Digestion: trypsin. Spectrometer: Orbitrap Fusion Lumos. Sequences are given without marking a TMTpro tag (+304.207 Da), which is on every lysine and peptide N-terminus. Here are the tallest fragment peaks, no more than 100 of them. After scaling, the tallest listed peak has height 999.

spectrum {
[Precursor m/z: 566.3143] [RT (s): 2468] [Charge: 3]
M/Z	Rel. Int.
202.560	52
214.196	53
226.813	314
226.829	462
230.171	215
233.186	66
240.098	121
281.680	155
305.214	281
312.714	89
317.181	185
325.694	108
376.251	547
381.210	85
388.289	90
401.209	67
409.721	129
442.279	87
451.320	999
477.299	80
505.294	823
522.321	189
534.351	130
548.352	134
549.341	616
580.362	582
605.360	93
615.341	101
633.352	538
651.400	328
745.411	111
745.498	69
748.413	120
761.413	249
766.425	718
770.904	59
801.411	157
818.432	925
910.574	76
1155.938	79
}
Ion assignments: 451.320 [y1], 818.432 [b5], 505.294 [b2], 766.425 [y4], 580.362 [y2], 376.251 [b1], 633.352 [b3], 651.400 [y3], 305.214 [tag ion], 761.413 [b4], 801.411 [b5-NH3], 281.680 [y2-H2O++], 748.413 [y4-H2O], 615.341 [b3-H2O], 605.360 [a3], 477.299 [a2]
Rank 1: AEQQGIDAEK (confident, 99%)
Chemical formula: C60[13C]14H123N15[15N]4O25 | Error: -4.6 ppm | Share of listed intensity explained: 65% | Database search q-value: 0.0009 | Order taken from the database: none